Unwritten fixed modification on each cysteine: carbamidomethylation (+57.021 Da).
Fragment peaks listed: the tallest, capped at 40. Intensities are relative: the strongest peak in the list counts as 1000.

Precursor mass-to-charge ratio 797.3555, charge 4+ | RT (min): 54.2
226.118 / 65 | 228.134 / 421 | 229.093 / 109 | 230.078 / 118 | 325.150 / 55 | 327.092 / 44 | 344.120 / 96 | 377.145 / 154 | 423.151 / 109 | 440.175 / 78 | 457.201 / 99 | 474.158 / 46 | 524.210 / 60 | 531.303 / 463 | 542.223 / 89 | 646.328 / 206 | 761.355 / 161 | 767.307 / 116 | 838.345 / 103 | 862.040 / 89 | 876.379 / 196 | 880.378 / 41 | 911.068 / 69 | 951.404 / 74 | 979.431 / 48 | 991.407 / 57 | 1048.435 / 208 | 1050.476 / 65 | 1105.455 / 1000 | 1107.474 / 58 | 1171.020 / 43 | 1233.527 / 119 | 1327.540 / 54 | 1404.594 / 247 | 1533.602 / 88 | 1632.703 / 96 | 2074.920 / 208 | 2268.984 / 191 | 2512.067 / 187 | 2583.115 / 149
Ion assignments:
  531.303 y4
  646.328 y5
  761.355 y6
  876.379 y7
  991.407 y8
  1048.435 y9
  1105.455 y10
  1233.527 y11
  1404.594 y13
  1632.703 y15
  2074.920 y19
  2268.984 y21
  2512.067 y24
  2583.115 y25
  228.134 b2
  457.201 b4
  325.150 b3-NH3
  440.175 b4-NH3
  229.093 internal NN
  230.078 internal ND
  344.120 internal NND
  377.145 internal NDF
  474.158 internal DDGW
Shortlist:
* LNNDFAGDAGHEEALVEGNKGGDDDDGWLR | confident
Modifications: none; Molecular formula: C133H196N40O52; Monoisotopic mass: 3185.3922 Da; Error: +0.2 ppm; Observed mass: 3185.393 Da

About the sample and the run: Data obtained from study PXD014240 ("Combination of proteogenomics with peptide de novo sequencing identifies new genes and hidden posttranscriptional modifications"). The sample was taken from Sordaria macrospora. Proteins were proteolysed with trypsin.